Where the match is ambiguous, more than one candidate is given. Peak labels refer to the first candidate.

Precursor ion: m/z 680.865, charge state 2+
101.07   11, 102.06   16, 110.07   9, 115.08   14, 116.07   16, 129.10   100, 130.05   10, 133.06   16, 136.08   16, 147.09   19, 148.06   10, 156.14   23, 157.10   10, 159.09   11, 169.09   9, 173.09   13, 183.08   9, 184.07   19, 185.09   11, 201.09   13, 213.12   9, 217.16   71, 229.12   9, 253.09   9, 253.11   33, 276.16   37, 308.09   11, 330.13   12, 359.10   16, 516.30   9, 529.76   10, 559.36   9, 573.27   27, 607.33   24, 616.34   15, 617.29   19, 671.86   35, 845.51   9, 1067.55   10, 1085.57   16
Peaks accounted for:
| m/z | ion |
|---|---|
| 148.06 | y1 |
| 276.16 | y2 |
| 845.51 | y7 |
| 516.30 | y8^2 |
| 616.34 | y10^2 |
| 201.09 | b2 |
| 330.13 | b3 |
| 1085.57 | b9 |
| 607.33 | b10^2 |
| 130.05 | y1-H2O |
| 183.08 | b2-H2O |
| 1067.55 | b9-H2O |
| 102.06 | a1 |
| 173.09 | a2 |
| 671.86 | parent-H2O^2 |
| 573.27 | int. EWKE |
| 159.09 | imm(W) |
Proposed peptides: {"EAEWKEKAIKE": "99%"}
Modifications: none | Calculated mass: 1359.7034 Da | Share of listed intensity explained: 37% | Protein match: Clathrin light chain A (Clta, O08585) | Location: 131-141 | Order not shown by the fragments: K5-I9

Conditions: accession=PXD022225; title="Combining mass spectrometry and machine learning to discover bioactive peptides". The biological source of the sample is Mus musculus. Recorded for this sample: material: brain; strain: C57BL/KS; genotype: Lepr db/+; health: lean control; time: age 15 weeks. Proteolytic digestion was not part of the sample preparation. Fragmentation by HCD.